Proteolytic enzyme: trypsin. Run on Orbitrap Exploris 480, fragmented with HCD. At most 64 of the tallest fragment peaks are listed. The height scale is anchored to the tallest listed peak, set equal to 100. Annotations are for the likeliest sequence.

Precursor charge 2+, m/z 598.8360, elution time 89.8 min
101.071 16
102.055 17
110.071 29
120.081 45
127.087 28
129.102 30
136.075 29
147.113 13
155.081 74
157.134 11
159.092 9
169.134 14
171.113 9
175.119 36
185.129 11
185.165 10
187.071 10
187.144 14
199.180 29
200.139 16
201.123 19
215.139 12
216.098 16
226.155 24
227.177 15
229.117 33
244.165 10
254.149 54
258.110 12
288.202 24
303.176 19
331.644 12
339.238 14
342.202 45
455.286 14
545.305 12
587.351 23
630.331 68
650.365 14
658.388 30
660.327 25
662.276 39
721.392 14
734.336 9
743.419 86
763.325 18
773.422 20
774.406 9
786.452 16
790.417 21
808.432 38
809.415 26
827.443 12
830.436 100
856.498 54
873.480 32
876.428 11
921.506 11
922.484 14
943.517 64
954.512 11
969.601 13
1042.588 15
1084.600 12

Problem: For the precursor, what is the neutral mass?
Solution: 1195.657 Da, from (m/z − 1.00728) × 2.

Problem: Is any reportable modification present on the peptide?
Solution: The answer is no.

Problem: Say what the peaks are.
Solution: y1 at 175.119, y2 at 303.176, y4 at 545.305, y5 at 660.327, y6 at 773.422, y7 at 830.436, y8 at 943.517, y9 at 1042.588, b2 at 155.081, b3 at 254.149, a2 at 127.087, a3 at 226.155, LDL internal at 342.202, Imm-Q at 101.071, Imm-E at 102.055

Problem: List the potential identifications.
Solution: GPVLGLDLEQR
Confidence: 99%
Could also be: nothing close
Probable second peptide in the scan: RPIAPDASLSQAADILR/3 at m/z 598.67, with y2 at 288.202, y5 at 587.351, b6 at 650.365, y6 at 658.388, b8 at 808.432, y8 at 873.480